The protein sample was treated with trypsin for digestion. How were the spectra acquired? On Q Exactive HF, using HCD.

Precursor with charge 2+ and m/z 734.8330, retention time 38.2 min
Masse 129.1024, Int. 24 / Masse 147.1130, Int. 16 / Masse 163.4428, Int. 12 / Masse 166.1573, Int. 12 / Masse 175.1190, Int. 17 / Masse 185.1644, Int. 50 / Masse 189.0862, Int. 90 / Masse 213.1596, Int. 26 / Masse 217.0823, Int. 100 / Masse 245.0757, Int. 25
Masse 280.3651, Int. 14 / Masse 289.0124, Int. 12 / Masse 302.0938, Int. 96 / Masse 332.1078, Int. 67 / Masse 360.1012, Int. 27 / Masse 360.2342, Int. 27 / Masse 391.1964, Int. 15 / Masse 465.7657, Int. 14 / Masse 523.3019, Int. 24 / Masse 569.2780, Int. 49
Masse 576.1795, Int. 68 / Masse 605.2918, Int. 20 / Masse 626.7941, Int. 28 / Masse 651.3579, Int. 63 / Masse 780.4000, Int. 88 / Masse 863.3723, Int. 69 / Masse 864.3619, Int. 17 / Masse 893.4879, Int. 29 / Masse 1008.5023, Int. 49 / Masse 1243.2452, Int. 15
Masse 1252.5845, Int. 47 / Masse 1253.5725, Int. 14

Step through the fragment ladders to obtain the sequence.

The precursor ion at m/z 734.8330 carries charge 2+, so its neutral mass is 1467.651 Da.

Here is the y series, read from the C-terminus and starting from water plus a proton (19.018):
y1 147.1130: +128.0952 = K
y3 360.2342: +213.1212 = possibly G + R, or N + V
y4 523.3019: +163.0677 = Y
y5 651.3579: +128.0560 = Q
y6 780.4000: +129.0421 = E
y7 893.4879: +113.0879 = L/I
y8 1008.5023: +115.0144 = D
y10 1252.5845: +244.0822 = possibly D + E, or M(+15.99) + P
MH+ exceeds the last y ion by 216.07, corresponding to possibly D + T, or E + S

With a proton (1.007) as the starting point, the b ladder from the N-terminus reads:
b2 217.0823: +216.0750 = possibly D + T, or E + S
b3 332.1078: +115.0255 = D
b5 576.1795: +244.0717 = possibly D + E, or M(+15.99) + P

Given the precursor mass, the b ion at 332.1078 and the y ion at 1008.5023 break bonds that are 129.06 apart: E

Partial sequence: [gap 216.0750]DEDLEQY[gap 213.1212]K. Leu and Ile weigh the same, so both are written L.

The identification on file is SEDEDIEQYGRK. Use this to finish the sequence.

216.0750: SE, 216.075 by calculation
213.1212: GR, 213.123 by calculation
Peptide mass: 1467.648 Da (calculated).

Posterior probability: 0.99
Assigned peaks:
y1: 147.1130
y3: 360.2342
y4: 523.3019
y5: 651.3579
y6: 780.4000
y7: 893.4879
y8: 1008.5023
y9^2: 569.2780
y10: 1252.5845
y10^2: 626.7941
b2: 217.0823
b3: 332.1078
b5: 576.1795
y1-18: 129.1024
a2: 189.0862
int. ED: 245.0757
int. DED: 360.1012